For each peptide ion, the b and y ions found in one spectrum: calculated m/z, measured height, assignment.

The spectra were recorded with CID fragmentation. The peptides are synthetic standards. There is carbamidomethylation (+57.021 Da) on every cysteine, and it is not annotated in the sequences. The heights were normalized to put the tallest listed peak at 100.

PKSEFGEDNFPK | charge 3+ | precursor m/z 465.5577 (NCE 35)
147.113,5 [y1]
157.097,1 [b3++]
196.121,1 [y3++]
221.618,1 [b4++]
226.155,14 [b2]
244.166,31 [y2]
253.142,1 [y4++]
295.153,26 [b5++]
310.656,4 [y5++]
313.187,3 [b3]
323.663,8 [b6++]
375.177,4 [y6++]
388.185,29 [b7++]
391.234,10 [y3]
403.688,17 [y7++]
442.230,11 [b4]
445.698,50 [b8++]
477.222,9 [y8++]
502.720,4 [b9++]
505.277,37 [y4]
576.254,12 [b10++]
585.259,8 [y10++]
589.298,21 [b5]
620.304,100 [y5]
624.780,5 [b11++]
646.320,13 [b6]
649.307,25 [y11++]
749.346,29 [y6]
775.362,5 [b7]
806.368,40 [y7]
890.389,2 [b8]
953.436,3 [y8]
1004.432,3 [b9]
1151.500,1 [b10]
1169.511,1 [y10]

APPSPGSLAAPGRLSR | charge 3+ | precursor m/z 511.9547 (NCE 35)
169.097,3 [b2]
175.119,1 [y1]
262.151,1 [y2]
266.150,1 [b3]
266.172,1 [y4++]
353.182,1 [b4]
375.235,1 [y3]
378.727,1 [y7++]
414.246,1 [y8++]
450.235,1 [b5]
470.788,1 [y9++]
531.336,1 [y4]
542.815,1 [y11++]
591.341,7 [y12++]
594.288,1 [b7]
634.857,3 [y13++]
636.857,1 [b14++]
680.373,1 [b15++]
683.383,100 [y14++]
685.410,1 [y6]
707.372,1 [b8]
731.910,1 [y15++]
778.409,1 [b9]
849.446,1 [b10]

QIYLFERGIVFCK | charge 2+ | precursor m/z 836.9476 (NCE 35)
242.150,6 [b2]
307.143,28 [y2]
362.197,4 [y6++]
405.213,39 [b3]
440.247,21 [y7++]
454.212,84 [y3]
504.269,28 [b8++]
518.297,19 [b4]
553.280,35 [y4]
560.811,16 [b9++]
578.303,30 [y9++]
610.345,38 [b10++]
634.845,29 [y10++]
665.366,7 [b5]
666.364,5 [y5]
683.880,7 [b11++]
716.376,46 [y11++]
723.386,56 [y6]
794.408,54 [b6]
879.487,24 [y7]
950.509,14 [b7]
1007.531,16 [b8]
1008.530,27 [y8]
1120.615,42 [b9]
1155.598,17 [y9]
1219.683,100 [b10]
1268.682,44 [y10]
1366.752,27 [b11]
1431.745,16 [y11]
1526.782,6 [b12]
1544.829,4 [y12]

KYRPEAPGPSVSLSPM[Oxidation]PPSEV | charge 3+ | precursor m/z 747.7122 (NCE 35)
247.129,1 [y2]
273.163,1 [b4++]
292.166,1 [b2]
334.161,1 [y3]
337.685,1 [b5++]
373.203,8 [b6++]
431.214,2 [y4]
448.267,1 [b3]
450.240,1 [b8++]
528.266,34 [y5]
542.283,4 [b10++]
545.319,1 [b4]
591.817,20 [b11++]
635.333,4 [b12++]
674.362,2 [b5]
675.302,3 [y6]
691.875,8 [b13++]
735.391,24 [b14++]
772.355,8 [y7]
783.917,1 [b15++]
842.452,1 [b7]
857.435,100 [b16++]
859.387,11 [y8]
899.473,1 [b8]
905.961,2 [b17++]
954.488,2 [b18++]
972.471,1 [y9]
975.485,1 [y19++]
996.526,1 [b9]
998.004,10 [b19++]
1057.017,1 [y20++]
1059.503,5 [y10]
1062.525,19 [b20++]
1083.558,1 [b10]
1158.571,1 [y11]
1182.627,1 [b11]
1269.659,1 [b12]
1342.656,1 [y13]
1382.743,1 [b13]
1399.677,1 [y14]
1496.730,2 [y15]
1567.767,1 [y16]

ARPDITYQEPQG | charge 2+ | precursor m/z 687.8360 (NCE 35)
204.098,2 [y2]
228.146,5 [b2]
301.151,59 [y3]
325.198,1 [b3]
409.214,1 [b7++]
430.193,9 [y4]
440.225,5 [b4]
473.243,1 [b8++]
537.764,5 [b9++]
553.309,26 [b5]
558.252,8 [y5]
586.291,6 [b10++]
650.320,35 [b11++]
652.318,1 [y11++]
654.357,14 [b6]
721.315,8 [y6]
817.420,20 [b7]
822.363,15 [y7]
935.447,2 [y8]
945.479,32 [b8]
1050.474,1 [y9]
1074.521,100 [b9]
1147.527,15 [y10]
1171.574,1 [b10]

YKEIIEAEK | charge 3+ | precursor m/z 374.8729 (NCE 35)
146.586,1 [b2++]
147.113,7 [y1]
174.100,1 [y3++]
238.621,5 [y4++]
267.650,2 [b4++]
276.155,2 [y2]
292.166,2 [b2]
295.163,10 [y5++]
324.192,37 [b5++]
347.193,33 [y3]
351.705,1 [y6++]
388.713,9 [b6++]
416.227,1 [y7++]
421.208,1 [b3]
424.232,1 [b7++]
476.235,100 [y4]
480.274,6 [y8++]
488.753,1 [b8++]
534.292,38 [b4]
589.319,5 [y5]
647.376,9 [b5]
702.403,1 [y6]
776.419,1 [b6]
831.446,1 [y7]
847.456,1 [b7]

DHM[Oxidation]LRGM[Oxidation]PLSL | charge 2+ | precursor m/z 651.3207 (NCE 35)
219.134,2 [y2]
253.093,11 [b2]
332.218,1 [y3]
335.160,1 [b5++]
363.671,1 [b6++]
395.218,1 [y7++]
400.129,4 [b3]
429.271,35 [y4]
437.189,9 [b7++]
451.760,1 [y8++]
485.715,10 [b8++]
513.213,4 [b4]
542.257,100 [b9++]
585.773,78 [b10++]
593.807,25 [y10++]
633.328,14 [y6]
669.314,6 [b5]
726.335,2 [b6]
789.429,6 [y7]
873.371,51 [b7]
902.513,7 [y8]
970.423,1 [b8]
1049.548,13 [y9]
1083.507,3 [b9]
1170.539,1 [b10]

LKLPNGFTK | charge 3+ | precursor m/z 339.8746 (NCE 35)
124.584,1 [y2++]
147.113,4 [y1]
178.139,1 [b3++]
198.118,5 [y3++]
226.629,4 [y4++]
226.665,4 [b4++]
242.186,13 [b2]
248.160,17 [y2]
283.650,16 [y5++]
283.687,16 [b5++]
312.197,5 [b6++]
332.177,7 [y6++]
355.270,6 [b3]
385.732,2 [b7++]
388.719,23 [y7++]
395.229,11 [y3]
436.255,7 [b8++]
452.323,100 [b4]
452.766,100 [y8++]
566.293,3 [y5]
566.366,3 [b5]
623.388,1 [b6]
663.346,4 [y6]
770.456,1 [b7]
776.430,1 [y7]

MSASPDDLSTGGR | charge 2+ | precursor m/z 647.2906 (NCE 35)
219.080,3 [b2]
232.140,1 [y2]
289.162,2 [y3]
290.117,3 [b3]
353.180,1 [y7++]
377.149,20 [b4]
390.210,5 [y4]
459.220,18 [y9++]
474.202,1 [b5]
477.242,14 [y5]
502.736,6 [y10++]
538.254,22 [y11++]
581.770,7 [y12++]
589.229,4 [b6]
590.326,8 [y6]
704.256,3 [b7]
705.353,7 [y7]
817.340,4 [b8]
820.380,2 [y8]
904.372,2 [b9]
917.432,100 [y9]
1004.464,12 [y10]
1005.419,5 [b10]
1062.441,1 [b11]
1075.501,7 [y11]
1119.462,1 [b12]
1162.533,3 [y12]

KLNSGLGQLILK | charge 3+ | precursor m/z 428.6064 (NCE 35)
147.113,32 [y1]
187.144,3 [y3++]
222.134,1 [b4++]
242.186,14 [b2]
243.686,8 [y4++]
250.645,8 [b5++]
260.197,45 [y2]
307.187,41 [b6++]
335.698,10 [b7++]
336.226,72 [y6++]
356.229,12 [b3]
373.281,35 [y3]
392.768,23 [y7++]
399.727,39 [b8++]
421.279,5 [y8++]
443.261,5 [b4]
456.269,23 [b9++]
486.365,41 [y4]
500.283,88 [b5]
512.811,55 [b10++]
521.816,8 [y10++]
569.353,90 [b11++]
578.358,7 [y11++]
613.367,45 [b6]
614.424,49 [y5]
670.388,8 [b7]
671.445,100 [y6]
784.529,6 [y7]
798.447,4 [b8]
911.531,3 [b9]
928.583,1 [y9]
1024.615,2 [b10]

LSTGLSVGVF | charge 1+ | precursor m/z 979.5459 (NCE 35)
302.171,1 [b3]
322.176,2 [y3]
359.193,4 [b4]
421.245,6 [y4]
472.277,8 [b5]
508.277,24 [y5]
559.309,11 [b6]
621.361,7 [y6]
658.377,32 [b7]
678.382,6 [y7]
715.398,22 [b8]
779.430,46 [y8]
814.467,100 [b9]
866.462,2 [y9]